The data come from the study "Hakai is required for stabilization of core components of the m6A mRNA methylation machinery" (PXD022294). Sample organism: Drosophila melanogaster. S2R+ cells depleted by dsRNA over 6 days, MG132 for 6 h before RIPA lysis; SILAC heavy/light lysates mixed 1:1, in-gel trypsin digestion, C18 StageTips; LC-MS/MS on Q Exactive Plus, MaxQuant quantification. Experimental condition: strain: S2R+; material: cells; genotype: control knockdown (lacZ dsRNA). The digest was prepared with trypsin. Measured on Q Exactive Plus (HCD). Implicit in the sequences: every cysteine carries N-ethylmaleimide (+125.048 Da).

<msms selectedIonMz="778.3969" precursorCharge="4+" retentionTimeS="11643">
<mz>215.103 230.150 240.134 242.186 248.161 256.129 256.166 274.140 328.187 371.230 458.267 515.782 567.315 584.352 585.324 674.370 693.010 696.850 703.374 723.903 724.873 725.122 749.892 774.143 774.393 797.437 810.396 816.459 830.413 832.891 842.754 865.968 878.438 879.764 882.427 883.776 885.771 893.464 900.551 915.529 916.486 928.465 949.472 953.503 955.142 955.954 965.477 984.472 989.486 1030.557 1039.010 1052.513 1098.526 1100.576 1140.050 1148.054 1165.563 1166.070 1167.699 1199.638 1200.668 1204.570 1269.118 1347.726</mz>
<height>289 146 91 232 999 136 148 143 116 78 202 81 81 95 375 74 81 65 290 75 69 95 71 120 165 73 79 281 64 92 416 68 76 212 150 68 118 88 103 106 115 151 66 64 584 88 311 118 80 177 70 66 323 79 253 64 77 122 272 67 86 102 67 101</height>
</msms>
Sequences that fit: {"DVLKEPVEQNCHFVFGIDVLSRPDTK": "99%"}
PTMs: only the fixed ones | Monoisotopic mass: 3109.5543 Da | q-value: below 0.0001 | Order not fixed by the main ion series: D1-V2, E8-C11, S21-D24, T25-K26
Peak annotations: 248.161 = y2; 703.374 = y6; 816.459 = y7; 915.529 = y8; 458.267 = y8++; 1030.557 = y9; 515.782 = y9++; 1200.668 = y11; 1347.726 = y12; 674.370 = y12++; 723.903 = y13++; 797.437 = y14++; 865.968 = y15++; 1165.563 = y19++; 810.396 = y20+++; 842.754 = y21+++; 885.771 = y22+++; 928.465 = y23+++; 724.873 = y24++++; 215.103 = b2; 328.187 = b3; 585.324 = b5; 832.891 = b13++; 882.427 = b14++; 955.954 = b15++; 984.472 = b16++; 1098.526 = b18++; 1148.054 = b19++; 955.142 = b24+++; 230.150 = y2-H2O; 567.315 = b5-H2O; 893.464 = b8-NH3; 774.143 = parent-NH3++++; 242.186 = internal LK; 371.230 = internal LKE; 725.122 = y24++++ iso1; 774.393 = parent-NH3++++ iso1; 1166.070 = y19++ iso1